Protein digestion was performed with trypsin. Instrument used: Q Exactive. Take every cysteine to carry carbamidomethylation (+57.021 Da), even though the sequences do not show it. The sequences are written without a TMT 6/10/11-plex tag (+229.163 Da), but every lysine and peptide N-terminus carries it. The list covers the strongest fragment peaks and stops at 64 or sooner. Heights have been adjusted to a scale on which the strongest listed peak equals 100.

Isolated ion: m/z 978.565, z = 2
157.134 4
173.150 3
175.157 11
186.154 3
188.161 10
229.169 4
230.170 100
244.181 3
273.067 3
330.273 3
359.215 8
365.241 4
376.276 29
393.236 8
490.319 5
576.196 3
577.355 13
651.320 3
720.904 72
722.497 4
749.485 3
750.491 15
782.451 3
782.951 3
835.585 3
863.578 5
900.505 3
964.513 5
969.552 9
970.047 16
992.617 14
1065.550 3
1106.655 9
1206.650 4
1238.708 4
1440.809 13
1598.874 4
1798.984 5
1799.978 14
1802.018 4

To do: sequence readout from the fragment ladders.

With m/z 978.565 and charge 2+, the precursor has a neutral mass of 1955.115 Da.

The y series is read from the C-terminus and starts from water plus a proton (19.018):
y1 376.276: +357.258 = K(+229.16)
y2 490.319: +114.043 = N
y3 577.355: +87.036 = S
y(n) 964.513: +387.158 = an unassigned stretch
y(n) 1206.650: +242.137 = a gap that may be E + L/I (this step gives no order)
Last y -> MH+ (whole peptide): 749.47 = a gap that may be K(+229.16) + Y, after taking off the terminal +229.16 (this step gives no order)

The b ladder begins at 1.007 (a proton) and is read from the N-terminus:
b1 393.236: +392.229 = Y with the terminal +229.16
b2 750.491: +357.255 = K(+229.16)
b3 863.578: +113.087 = L/I
b4 992.617: +129.039 = E
b5 1106.655: +114.038 = N

Joining the ladders at b 1106.655 and y 577.355: 273.12 = a gap that may be C(+57.02) + L/I, or S + W (this step gives no order)

These singly charged ions give only part of the sequence: YKLEN[273.12]SNK. Leu and Ile weigh the same, so both are written L.

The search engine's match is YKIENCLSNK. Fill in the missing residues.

The gap of 273.12 is C(+57.02)L, calculated 273.115.
Whole peptide: calculated 1955.112 Da, measured 1955.115.

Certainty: 99%
Peaks accounted for: cleaved tag (230.170); a1 (365.241); y1 (376.276); b1 (393.236); y2 (490.319); y3 (577.355); a2 (722.497); b2 (750.491); y9++ (782.451); y9++ iso1 (782.951); a3 (835.585); b3 (863.578); y6 (964.513); p-H2O++ (969.552); p-NH3++ (970.047); b4 (992.617); b5 (1106.655); y8 (1206.650)